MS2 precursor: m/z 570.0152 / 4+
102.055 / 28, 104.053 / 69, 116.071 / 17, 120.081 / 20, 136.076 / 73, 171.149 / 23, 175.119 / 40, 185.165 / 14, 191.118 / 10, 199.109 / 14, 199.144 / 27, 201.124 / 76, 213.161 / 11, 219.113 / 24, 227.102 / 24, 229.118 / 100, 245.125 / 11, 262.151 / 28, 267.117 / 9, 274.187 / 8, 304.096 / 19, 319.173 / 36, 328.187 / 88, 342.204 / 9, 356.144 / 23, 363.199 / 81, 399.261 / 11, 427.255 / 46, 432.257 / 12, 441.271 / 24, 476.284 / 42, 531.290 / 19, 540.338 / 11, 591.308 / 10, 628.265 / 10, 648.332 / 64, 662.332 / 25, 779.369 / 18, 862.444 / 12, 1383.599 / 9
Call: VEVVIPEEYMGDIMGDITSR plus an aluminium ion in place of three protons (+23.958 Da), site not determined
ID confidence: probable
Could also be: none close
Explained peaks: 175.119 is y1+, 262.151 is y2+, 363.199 is y3+, 476.284 is y4+, 591.308 is y5+, 648.332 is y6+, 779.369 is y7+, 229.118 is b2+, 328.187 is b3+, 427.255 is b4+, 540.338 is b5+, 245.125 is y2-NH3+, 201.124 is a2+, 399.261 is a4+, 171.149 is int. VV-CO, 185.165 is int. VI-CO, 199.144 is int. VV, 213.161 is int. VI, 304.096 is int. MGD, 441.271 is int. EVVI, 102.055 is immonium E, 104.053 is immonium M, 136.076 is immonium Y

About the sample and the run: The sample was taken from Bacillus subtilis subsp. subtilis str. 168. Sample conditions: strain: 168. Protein digestion was performed with trypsin. MS/MS acquired on Q Exactive.